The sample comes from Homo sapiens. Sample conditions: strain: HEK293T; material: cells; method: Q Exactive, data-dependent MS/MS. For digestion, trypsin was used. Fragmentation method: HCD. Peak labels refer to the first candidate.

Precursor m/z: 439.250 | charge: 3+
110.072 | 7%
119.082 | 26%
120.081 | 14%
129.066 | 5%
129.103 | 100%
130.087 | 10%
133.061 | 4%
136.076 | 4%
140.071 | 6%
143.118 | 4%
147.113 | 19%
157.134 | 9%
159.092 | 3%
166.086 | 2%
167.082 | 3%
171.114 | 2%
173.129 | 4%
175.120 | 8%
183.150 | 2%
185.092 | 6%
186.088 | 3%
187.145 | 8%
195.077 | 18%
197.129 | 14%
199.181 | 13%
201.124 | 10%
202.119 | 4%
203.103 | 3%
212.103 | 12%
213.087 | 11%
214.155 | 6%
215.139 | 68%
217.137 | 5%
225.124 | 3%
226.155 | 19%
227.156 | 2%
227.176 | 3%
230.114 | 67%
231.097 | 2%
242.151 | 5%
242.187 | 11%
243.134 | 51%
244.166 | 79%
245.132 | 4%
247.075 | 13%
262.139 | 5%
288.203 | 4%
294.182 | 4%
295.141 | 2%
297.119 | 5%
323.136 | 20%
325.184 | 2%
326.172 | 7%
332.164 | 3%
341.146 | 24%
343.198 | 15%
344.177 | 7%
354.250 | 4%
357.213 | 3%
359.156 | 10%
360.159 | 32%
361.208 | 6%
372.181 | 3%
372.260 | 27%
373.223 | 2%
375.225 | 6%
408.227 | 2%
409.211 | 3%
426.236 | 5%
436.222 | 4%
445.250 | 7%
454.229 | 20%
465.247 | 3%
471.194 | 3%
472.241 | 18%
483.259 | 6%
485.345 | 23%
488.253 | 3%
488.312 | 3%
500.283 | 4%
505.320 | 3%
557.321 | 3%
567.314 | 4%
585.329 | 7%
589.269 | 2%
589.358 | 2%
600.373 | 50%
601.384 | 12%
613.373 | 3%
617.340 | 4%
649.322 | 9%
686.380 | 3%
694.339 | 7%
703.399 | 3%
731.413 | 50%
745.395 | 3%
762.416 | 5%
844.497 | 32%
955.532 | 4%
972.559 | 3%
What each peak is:
147.113  y1
244.166  y2
372.260  y3
485.345  y4
600.373  y5
731.413  y6
844.497  y7
972.559  y8
243.134  b2
472.241  b4
585.329  b5
129.103  y1-H2O
130.087  y1-NH3
226.155  y2-H2O
354.250  y3-H2O
955.532  y8-NH3
225.124  b2-H2O
326.172  b3-H2O
454.229  b4-H2O
567.314  b5-H2O
215.139  a2
202.119  TQ-CO internal
203.103  ET-CO internal
212.103  TQ-H2O internal
213.087  ET-H2O internal
214.155  QI-CO internal
217.137  IM-CO internal
230.114  TQ internal
231.097  ET internal
242.151  QI internal
242.187  IK internal
245.132  IM internal
247.075  MD internal
341.146  ETQ-H2O internal
343.198  TQI internal
357.213  DIK internal
359.156  ETQ internal
360.159  IMD internal
488.253  MDIK internal
227.156  y2-H2O isotope
Plausible peptides:
* IETQIMDIKPK | 99%
Chemical formula: C58H102N14O18S; Theoretical neutral mass: 1314.7217 Da; Backbone bonds with an ion: 9 of 10; From protein: Kinesin-like protein KIF20B (KIF20B, Q96Q89); Location: 1560-1570; Taxon: Homo sapiens; Stretches of unproven order: I1-E2